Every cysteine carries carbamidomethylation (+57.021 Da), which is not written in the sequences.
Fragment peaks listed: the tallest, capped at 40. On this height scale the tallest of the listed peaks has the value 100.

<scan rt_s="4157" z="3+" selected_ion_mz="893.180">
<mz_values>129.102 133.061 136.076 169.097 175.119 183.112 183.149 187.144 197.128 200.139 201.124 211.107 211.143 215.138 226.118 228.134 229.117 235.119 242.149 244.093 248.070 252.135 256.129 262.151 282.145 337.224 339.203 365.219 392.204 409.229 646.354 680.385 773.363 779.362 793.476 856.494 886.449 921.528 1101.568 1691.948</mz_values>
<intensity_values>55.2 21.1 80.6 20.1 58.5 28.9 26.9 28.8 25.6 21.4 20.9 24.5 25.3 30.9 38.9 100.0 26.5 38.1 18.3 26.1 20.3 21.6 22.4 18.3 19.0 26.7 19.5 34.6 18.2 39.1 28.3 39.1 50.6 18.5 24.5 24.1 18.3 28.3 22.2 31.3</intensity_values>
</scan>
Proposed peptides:
* LNLPPSPPGLPIIGNYLQLGTLPHR: strong, 90%
Mods: none
Calculated mass: 2676.5115 Da
Intensity explained: 44%
Bond coverage: 7 of 24
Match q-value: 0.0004
Stretches of unproven order: L1-N2, L3-L10, P11-L17, G20-L22, P23-H24
Peak identities: 136.076: imm(Y) | 175.119: y1 | 200.139: a2 | 211.107: b2-NH3 | 228.134: b2 | 252.135: int PPG | 282.145: int PPS | 365.219: int PPGL | 392.204: y3-NH3 | 409.229: y3 | 680.385: y6 | 793.476: y7 | 921.528: y8 | 1691.948: y15

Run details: Protease for the digest: trypsin. MS/MS fragmentation: HCD.